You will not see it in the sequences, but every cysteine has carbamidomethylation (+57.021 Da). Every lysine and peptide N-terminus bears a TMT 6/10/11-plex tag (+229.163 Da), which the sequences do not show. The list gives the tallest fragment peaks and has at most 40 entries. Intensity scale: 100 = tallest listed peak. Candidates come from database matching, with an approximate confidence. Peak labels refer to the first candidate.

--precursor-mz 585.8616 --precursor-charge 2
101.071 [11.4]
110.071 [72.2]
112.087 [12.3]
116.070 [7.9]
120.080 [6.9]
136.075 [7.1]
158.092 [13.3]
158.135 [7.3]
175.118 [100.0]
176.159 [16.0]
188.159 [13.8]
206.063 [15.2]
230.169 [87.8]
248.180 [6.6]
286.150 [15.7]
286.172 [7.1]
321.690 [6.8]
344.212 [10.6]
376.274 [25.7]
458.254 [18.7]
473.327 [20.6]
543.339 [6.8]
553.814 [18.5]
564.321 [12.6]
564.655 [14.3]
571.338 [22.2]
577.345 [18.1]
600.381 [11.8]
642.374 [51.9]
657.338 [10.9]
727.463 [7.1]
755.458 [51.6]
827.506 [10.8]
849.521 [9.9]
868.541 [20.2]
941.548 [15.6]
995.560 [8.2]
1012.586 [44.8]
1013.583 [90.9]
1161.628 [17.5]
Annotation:
y1: 175.118
tag ion: 230.169
b4: 642.374
b5: 755.458
b3: 571.338
b6: 868.541
b2: 458.254
precursor-NH3 2+: 577.345
y2-NH3: 286.150
y1-NH3: 158.092
immonium R-NH3: 112.087
y5: 600.381
immonium Q: 101.071
y7: 827.506
b1: 344.212
a5: 727.463
a3: 543.339
Peptide: NNIALLQR [99%]
PTMs: only the fixed ones
Precursor error: +0.3 ppm
Intensity explained: 51%
Backbone bonds with an ion: 7 of 7
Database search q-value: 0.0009
Precursor neutral mass: 1169.709 Da
Order not shown by the fragments: none

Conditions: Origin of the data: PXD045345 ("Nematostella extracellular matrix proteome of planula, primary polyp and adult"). Sample: Nematostella vectensis. Sample conditions: material: decellularized mesoglea (extracellular matrix). The proteins were cleaved with trypsin. The instrument was Q Exactive.